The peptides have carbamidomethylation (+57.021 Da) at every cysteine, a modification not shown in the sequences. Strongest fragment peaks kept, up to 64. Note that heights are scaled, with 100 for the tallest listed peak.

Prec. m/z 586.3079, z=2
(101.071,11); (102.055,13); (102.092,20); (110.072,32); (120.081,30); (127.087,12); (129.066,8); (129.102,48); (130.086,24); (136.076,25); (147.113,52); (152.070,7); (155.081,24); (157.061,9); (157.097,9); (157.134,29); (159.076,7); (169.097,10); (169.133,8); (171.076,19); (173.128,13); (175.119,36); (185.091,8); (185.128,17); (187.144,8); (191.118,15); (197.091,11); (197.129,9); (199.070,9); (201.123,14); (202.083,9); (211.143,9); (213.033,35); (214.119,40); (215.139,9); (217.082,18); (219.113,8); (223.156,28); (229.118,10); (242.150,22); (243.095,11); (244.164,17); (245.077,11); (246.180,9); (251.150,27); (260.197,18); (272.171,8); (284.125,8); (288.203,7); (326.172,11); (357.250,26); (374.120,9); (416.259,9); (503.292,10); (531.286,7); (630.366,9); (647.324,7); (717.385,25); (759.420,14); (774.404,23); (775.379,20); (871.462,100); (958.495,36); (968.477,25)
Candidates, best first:
- VNSPGSVDQLR (prob. 0.99)
Bonds covered: 8 of 10
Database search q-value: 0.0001
Species: Danio rerio
Precursor neutral mass: 1170.601 Da
Labelled peaks: 101.071 Q immonium, 175.119 y1, 197.091 b2-17, 214.119 b2, 284.125 b3-17, 288.203 y2, 416.259 y3, 531.286 y4, 717.385 y6, 774.404 y7, 871.462 y8, 958.495 y9

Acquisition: The sample analysed here came from Danio rerio. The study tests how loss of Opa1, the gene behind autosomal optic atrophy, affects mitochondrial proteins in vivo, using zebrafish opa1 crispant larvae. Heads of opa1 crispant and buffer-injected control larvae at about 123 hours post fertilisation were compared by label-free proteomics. Conditions of this sample: material: larval heads. Cleaved with trypsin. Which instrument? Q Exactive. Charge deconvolution was applied to those fragments whose charge was readable.